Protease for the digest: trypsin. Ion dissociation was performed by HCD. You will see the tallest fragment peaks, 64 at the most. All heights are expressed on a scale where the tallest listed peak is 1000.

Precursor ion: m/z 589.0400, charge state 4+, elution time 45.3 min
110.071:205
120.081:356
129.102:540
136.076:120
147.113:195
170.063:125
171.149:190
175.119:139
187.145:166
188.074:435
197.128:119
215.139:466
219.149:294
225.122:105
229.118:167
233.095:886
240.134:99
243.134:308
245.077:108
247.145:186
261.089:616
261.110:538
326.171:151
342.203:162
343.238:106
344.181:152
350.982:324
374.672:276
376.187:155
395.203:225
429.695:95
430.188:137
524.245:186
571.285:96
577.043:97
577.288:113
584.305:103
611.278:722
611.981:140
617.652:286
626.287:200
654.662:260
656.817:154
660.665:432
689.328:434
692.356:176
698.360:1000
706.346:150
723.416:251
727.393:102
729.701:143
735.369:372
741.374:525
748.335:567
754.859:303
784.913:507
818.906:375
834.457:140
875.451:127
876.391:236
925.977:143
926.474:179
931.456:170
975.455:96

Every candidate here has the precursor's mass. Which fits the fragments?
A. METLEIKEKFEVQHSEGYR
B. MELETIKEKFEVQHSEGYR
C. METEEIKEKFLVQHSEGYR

It is B, MELETIKEKFEVQHSEGYR.

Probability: 99%
Explained peaks:
ion	m/z
immonium H	110.071
immonium F	120.081
immonium Y	136.076
y1	175.119
internal TI-CO	187.145
internal TI-H2O	197.128
internal TI	215.139
internal EL-H2O	225.122
internal EV	229.118
a2	233.095
internal EL	243.134
b2	261.089
internal LET-H2O	326.171
internal LET	344.181
y6^2	374.672
internal FEV	376.187
y3	395.203
y7-H2O^2	429.695
y7-NH3^2	430.188
y4	524.245
y5	611.278
y15^3	617.652
y10^2	626.287
y16^3	660.665
y17^3	698.360
y18^3	741.374
y6	748.335
y12^2	754.859
y13^2	818.906
y14^2	875.451
y7	876.391
y15^2	925.977
y15^2 13C	926.474
y8	975.455